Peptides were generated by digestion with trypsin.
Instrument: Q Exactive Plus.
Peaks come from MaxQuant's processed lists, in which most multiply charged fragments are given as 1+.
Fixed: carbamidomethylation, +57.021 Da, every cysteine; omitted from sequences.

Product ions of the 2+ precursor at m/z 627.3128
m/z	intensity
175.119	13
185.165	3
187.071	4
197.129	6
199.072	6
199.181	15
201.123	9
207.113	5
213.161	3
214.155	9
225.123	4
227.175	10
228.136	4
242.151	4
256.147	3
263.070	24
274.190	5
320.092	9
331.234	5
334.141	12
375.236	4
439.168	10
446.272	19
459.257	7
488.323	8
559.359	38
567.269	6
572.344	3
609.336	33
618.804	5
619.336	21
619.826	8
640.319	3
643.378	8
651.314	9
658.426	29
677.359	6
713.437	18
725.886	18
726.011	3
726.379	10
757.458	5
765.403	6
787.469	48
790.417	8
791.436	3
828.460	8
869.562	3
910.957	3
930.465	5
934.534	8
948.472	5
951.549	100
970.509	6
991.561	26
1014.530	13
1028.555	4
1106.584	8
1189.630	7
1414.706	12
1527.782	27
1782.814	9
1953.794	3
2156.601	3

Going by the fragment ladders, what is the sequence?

The 2+ precursor at m/z 627.3128 corresponds to a neutral mass of 1252.611 Da.

We read the y series from the C-terminus, starting from water plus a proton (19.018):
y1 175.119: +156.101 = R
y2 274.190: +99.071 = V
y4 488.323: +214.133 = possibly L/I + T
y5 559.359: +71.036 = A
y6 658.426: +99.067 = V
y7 787.469: +129.043 = E
y8 934.534: +147.065 = F
y9 991.561: +57.027 = G
y10 1106.584: +115.023 = D
From: last y ion; to: whole peptide (MH+); difference: 147.03 = M(+15.99)

b-ion ladder, read starting at the N-terminus, from a single proton (1.007):
b2 263.070: +262.063 = possibly D + M(+15.99), or M + M
b3 320.092: +57.022 = G

So far the sequence reads M[+15.9949]DGFEVA<gap 214.133>VR, with masses in place of the unread parts.

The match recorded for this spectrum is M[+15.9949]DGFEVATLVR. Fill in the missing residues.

TL weighs 214.132, for the gap of 214.133.
Whole peptide: calculated 1252.612 Da, measured 1252.611.

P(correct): 99%
Annotated peaks: 175.119: y1, 199.072: b2-CH4SO, 263.070: b2, 274.190: y2, 320.092: b3, 334.141: internal GFE, 459.257: y8-NH3++, 488.323: y4, 559.359: y5, 618.804: precursor-NH3++, 658.426: y6, 787.469: y7, 934.534: y8, 991.561: y9, 1106.584: y10